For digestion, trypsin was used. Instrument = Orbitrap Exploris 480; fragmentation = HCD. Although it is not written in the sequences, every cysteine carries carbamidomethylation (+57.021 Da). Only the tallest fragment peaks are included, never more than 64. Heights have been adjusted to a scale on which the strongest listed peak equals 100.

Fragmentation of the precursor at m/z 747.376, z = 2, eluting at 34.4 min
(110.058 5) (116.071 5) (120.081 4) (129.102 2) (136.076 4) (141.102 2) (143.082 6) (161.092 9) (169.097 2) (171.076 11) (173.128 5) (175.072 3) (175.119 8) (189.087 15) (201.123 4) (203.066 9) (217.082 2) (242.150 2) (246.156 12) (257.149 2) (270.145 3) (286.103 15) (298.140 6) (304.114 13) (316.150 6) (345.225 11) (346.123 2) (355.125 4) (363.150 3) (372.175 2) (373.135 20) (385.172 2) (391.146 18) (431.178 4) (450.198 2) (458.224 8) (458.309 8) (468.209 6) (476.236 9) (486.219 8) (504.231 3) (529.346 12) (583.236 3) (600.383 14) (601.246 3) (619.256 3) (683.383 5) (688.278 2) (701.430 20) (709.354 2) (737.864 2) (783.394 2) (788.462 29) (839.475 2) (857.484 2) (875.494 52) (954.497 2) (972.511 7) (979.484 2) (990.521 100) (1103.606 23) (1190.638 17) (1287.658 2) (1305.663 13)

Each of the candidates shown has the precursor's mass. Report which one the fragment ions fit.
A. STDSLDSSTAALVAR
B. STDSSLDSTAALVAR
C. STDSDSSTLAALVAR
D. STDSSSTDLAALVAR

A
b and y ions with a match: 18 for A, 14 for B, 12 for C and 12 for D.

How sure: 99%
Fragment ions: y10 990.521 | y9 875.494 | y8 788.462 | y11 1103.606 | y7 701.430 | b4-H2O 373.135 | b4 391.146 | y12 1190.638 | b3-H2O 286.103 | b2 189.087 | y6 600.383 | y13 1305.663 | b3 304.114 | y2 246.156 | y5 529.346 | b2-H2O 171.076 | y3 345.225 | a2 161.092 | a5 476.236 | internal DS 203.066 | b5-H2O 486.219 | y4 458.309 | y1 175.119 | y10-H2O 972.511 | internal AA 143.082 | internal DSL-H2O 298.140 | internal DSL 316.150 | internal SL-CO 173.128 | internal DSLD 431.178 | internal SL 201.123 | b5 504.231 | b6-H2O 601.246 | b6 619.256 | a4 363.150 | internal SS 175.072 | y9-H2O 857.484 | y13-H2O 1287.658 | internal TD 217.082 | b7-H2O 688.278